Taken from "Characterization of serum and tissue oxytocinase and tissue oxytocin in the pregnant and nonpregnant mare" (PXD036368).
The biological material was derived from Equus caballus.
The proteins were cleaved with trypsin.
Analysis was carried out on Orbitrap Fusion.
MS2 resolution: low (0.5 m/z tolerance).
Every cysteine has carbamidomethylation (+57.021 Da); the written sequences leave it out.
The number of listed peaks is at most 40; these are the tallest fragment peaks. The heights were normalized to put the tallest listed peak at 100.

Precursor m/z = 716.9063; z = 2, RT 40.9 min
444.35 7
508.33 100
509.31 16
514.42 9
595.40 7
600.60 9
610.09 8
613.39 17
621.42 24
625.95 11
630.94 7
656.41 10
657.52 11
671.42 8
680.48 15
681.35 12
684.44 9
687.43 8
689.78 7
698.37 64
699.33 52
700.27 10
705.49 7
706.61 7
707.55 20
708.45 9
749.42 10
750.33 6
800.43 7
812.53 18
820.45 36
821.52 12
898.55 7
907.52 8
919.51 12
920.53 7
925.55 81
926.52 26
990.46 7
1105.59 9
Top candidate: TLLDAVAQLPTYK - 0.99
Modified residues: none | Chemical formula: C66H109N15O20 | Precursor error: +0.5 ppm | Intensity explained: 61% | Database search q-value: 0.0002 | Precursor neutral mass: 1431.798 Da | Order not shown by the fragments: T1-L2, P10-K13
Matched peaks: y4 at 508.33 | y4 13C at 509.31 | b5 at 514.42 | b6-18 at 595.40 | y11(2+) at 610.09 | b6 at 613.39 | y5 at 621.42 | a7 at 656.41 | y12-18(2+) at 657.52 | b7 at 684.44 | y6 at 749.42 | b8 at 812.53 | y7 at 820.45 | y7 13C at 821.52 | b9-18 at 907.52 | y8 at 919.51 | y8 13C at 920.53 | b9 at 925.55 | b9 13C at 926.52 | y9 at 990.46 | y10 at 1105.59